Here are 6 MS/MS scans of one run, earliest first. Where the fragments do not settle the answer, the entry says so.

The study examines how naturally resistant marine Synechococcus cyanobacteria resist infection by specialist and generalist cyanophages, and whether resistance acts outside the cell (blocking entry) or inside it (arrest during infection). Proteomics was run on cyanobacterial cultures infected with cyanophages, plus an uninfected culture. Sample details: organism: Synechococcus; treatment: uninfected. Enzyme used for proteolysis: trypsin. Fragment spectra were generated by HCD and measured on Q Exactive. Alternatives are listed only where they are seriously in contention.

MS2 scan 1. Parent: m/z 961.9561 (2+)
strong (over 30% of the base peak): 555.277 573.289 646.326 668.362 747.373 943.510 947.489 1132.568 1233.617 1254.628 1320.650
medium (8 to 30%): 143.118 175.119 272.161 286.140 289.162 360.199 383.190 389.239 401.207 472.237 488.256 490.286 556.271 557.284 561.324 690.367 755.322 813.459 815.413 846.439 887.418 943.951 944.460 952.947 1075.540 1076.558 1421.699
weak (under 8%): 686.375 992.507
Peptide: VGES(+27.99)TTSTGQTVTGTQANR (confidence 55%); VGEST(+27.99)TSTGQTVTGTQANR (confidence 35%)
Precursor neutral mass: 1921.898 Da
Assigned peaks, taking the likeliest candidate:
y7 747.373
y11 1132.568
y6 646.326
y12 1233.617
y13 1320.650
y9 947.489
y8 846.439
y14 1421.699
y10 1075.540
y3 360.199
y4 488.256
y1 175.119
y2 289.162
b3 286.140
p-H2O++ 952.947

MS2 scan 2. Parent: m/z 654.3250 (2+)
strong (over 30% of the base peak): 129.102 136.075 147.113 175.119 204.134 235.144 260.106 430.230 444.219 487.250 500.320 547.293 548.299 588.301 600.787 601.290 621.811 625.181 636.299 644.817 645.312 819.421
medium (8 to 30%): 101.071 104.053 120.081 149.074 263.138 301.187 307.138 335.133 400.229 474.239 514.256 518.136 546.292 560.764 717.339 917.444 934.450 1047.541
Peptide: YVQTVETPE(+57.02)GK (confidence 70%)
Precursor neutral mass: 1306.635 Da
Assigned peaks:
y1-H2O 129.102
imm Y 136.075
y4 487.250
a2 235.144
y1 147.113
y2 204.134
y5 588.301
y6 717.339
imm Q 101.071
y9-H2O++ 514.256
b4-H2O 474.239
b2 263.138

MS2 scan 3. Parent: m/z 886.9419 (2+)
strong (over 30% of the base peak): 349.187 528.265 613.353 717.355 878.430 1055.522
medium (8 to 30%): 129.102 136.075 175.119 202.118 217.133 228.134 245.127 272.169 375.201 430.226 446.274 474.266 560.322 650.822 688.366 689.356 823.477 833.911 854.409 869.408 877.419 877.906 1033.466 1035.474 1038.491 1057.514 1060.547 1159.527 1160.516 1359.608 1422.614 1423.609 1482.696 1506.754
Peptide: FGVAVQDPETDQGRPR with an M+1 precursor (confidence 90%)
Mods: none | Calculated monoisotopic mass: 1770.8649 Da | Bonds covered: 6 of 15 | Precursor neutral mass: 1771.869 Da (M+1 peak) | Residues whose order the peaks leave open: F1-A4, Q6-D7, P8-D11, Q12-R14
Assigned peaks:
y9++ 528.265
y9 1055.522
b7 717.355
y5 613.353
y1 175.119
b11 1159.527
b4 375.201
y9-NH3 1038.491
b14-H2O 1482.696
a7 689.356
y2 272.169
b5 474.266
internal-VQ 228.134
a5 446.274

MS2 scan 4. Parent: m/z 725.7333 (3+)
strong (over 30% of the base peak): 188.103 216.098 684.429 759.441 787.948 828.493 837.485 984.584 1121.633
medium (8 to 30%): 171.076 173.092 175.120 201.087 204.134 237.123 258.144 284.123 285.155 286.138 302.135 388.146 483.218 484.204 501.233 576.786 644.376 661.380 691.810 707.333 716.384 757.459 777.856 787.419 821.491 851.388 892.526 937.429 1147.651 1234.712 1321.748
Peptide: NTN(+0.98)GIVGPVSLTQAHPVLVEK with an M+1 precursor (confidence 90%)
Mods: deamidation on N3 | Calculated monoisotopic mass: 2173.1743 Da | Bonds covered: 11 of 20 | Precursor neutral mass: 2174.178 Da (M+1 peak) | Residues whose order the peaks leave open: N1-T2, N3-G4, P8-V9, T12-Q13, P16-K21
Assigned peaks:
y15++ 787.948
y16++ 837.485
y6 684.429
b2 216.098
y14++ 759.441
y10 1121.633
a2 188.103
y12 1321.748
b5 501.233
y7 821.491
b5-NH3 484.204
y8 892.526
y2-H2O 258.144
internal-N(+0.98)GI 286.138
y12++ 661.380
b4 388.146
b5-H2O 483.218
y11 1234.712

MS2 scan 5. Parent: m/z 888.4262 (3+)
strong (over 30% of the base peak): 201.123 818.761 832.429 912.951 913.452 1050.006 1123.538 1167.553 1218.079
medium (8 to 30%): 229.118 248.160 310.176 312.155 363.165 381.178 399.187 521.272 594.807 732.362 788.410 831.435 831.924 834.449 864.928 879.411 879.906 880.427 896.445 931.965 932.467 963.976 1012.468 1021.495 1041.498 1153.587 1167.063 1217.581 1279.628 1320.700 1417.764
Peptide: VPYEDMTPPPIEMPARPEQGDYK with an M+3 precursor (confidence 50%); VPYEDMTPPPIEMPARPEQ(+0.98)GDYK with an M+2 precursor (confidence 5%)
Precursor neutral mass: 2662.257 Da (M+3 peak)
Assigned peaks, taking the likeliest candidate:
b16++ isotope 913.452
b16++ 912.951
y2 310.176

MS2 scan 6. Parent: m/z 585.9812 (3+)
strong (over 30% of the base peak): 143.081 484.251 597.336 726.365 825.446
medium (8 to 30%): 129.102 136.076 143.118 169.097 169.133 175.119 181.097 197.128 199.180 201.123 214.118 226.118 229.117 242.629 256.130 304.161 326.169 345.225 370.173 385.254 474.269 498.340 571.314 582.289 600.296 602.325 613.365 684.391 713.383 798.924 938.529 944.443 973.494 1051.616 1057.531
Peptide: AGELSLGQSLDLPALDR with an M+1 precursor (confidence 50%)
Precursor neutral mass: 1754.922 Da (M+1 peak)
Assigned peaks:
y1 175.119
y6 684.391
y4 474.269
b6 571.314